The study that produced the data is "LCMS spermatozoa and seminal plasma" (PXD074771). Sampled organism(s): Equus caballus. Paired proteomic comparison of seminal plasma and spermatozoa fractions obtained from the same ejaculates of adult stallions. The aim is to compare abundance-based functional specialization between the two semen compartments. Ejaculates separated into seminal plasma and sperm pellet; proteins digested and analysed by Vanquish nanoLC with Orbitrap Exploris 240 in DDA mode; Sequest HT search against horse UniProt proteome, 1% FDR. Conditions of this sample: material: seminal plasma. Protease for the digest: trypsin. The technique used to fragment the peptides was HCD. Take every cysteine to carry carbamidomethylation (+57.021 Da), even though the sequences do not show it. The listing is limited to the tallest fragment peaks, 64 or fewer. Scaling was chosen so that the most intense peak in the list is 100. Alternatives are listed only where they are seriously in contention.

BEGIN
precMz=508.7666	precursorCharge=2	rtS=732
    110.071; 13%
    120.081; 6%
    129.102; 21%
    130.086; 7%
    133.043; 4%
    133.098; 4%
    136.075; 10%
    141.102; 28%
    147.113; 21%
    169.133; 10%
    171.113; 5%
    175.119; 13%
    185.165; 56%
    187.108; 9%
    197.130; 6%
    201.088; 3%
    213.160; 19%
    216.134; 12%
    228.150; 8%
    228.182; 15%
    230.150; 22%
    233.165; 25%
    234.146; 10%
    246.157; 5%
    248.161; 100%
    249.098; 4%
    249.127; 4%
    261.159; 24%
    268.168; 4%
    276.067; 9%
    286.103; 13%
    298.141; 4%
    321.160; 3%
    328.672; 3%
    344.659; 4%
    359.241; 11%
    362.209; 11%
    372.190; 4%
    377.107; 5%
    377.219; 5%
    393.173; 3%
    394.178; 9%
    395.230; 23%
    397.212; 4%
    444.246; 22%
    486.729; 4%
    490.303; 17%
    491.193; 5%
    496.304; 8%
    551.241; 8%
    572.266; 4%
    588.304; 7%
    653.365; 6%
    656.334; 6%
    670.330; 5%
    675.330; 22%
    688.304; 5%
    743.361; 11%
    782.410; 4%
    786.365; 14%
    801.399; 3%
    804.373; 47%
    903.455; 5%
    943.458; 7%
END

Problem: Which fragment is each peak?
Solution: 147.113 y1 | 444.246 y4 | 588.304 y6 | 675.330 y7 | 804.373 y8 | 213.160 b2 | 129.102 y1-H2O | 130.086 y1-NH3 | 786.365 y8-H2O | 394.178 y8-NH3++ | 185.165 a2 | 298.141 internal PAE

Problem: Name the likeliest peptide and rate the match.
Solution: LVESGSPAEK (99%)

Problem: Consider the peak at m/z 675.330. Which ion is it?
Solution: m/z 675.330 is identified as y7, representing the last 7 residues (SGSPAEK), charge 1+.

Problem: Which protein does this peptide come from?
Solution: Na(+)/H(+) exchange regulatory cofactor NHE-RF (NHERF1, F7C1X7), residues 41 to 50.

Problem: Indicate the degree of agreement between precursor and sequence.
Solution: Referenced to the computed m/z of 508.7666, the error is +0.1 ppm.